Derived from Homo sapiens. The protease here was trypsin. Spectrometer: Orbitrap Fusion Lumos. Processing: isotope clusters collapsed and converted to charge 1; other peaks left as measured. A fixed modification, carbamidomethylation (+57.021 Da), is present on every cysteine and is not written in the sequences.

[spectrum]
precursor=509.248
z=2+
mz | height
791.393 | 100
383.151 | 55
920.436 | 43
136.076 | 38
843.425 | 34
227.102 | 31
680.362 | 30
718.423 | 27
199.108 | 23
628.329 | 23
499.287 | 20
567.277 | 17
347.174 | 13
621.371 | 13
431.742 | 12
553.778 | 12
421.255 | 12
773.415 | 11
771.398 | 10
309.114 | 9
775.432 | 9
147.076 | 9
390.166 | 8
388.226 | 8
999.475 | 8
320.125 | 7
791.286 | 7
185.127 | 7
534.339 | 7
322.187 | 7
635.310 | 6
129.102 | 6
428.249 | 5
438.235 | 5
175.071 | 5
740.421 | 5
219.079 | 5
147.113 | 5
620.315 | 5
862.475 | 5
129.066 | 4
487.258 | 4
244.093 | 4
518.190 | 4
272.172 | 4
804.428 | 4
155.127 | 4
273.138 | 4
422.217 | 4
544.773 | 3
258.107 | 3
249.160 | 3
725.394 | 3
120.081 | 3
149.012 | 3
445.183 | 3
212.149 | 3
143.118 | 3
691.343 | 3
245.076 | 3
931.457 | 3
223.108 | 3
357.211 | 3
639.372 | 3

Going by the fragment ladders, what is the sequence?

For precursor m/z 509.248 and charge 2+: neutral mass 1016.481 Da.

Series: y; read from: C-terminus; start: water plus a proton (19.018):
y1 147.113: +128.095 = K
y3 438.235: +291.122 = a mass that would fit Q + Y
y4 567.277: +129.042 = E
y5 680.362: +113.085 = L/I
y6 843.425: +163.063 = Y
End of the y ladder to MH+: 174.06 = a mass that would fit S + S

Combined: [gap 174.06]YLE[gap 291.122]K. These steps give only the mass of each gap. I and L are not distinguished.

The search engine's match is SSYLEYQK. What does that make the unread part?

- SS: calculated 174.064, observed 174.06
- YQ: calculated 291.122, observed 291.122
Its calculated mass is 1016.481 Da, and the precursor gives 1016.481.

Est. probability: 0.99
Explained peaks:
147.113: y1
438.235: y3
567.277: y4
680.362: y5
843.425: y6
422.217: y6++
175.071: b2
129.102: y1-H2O
320.125: b3-H2O
147.076: a2
136.076: imm(Y)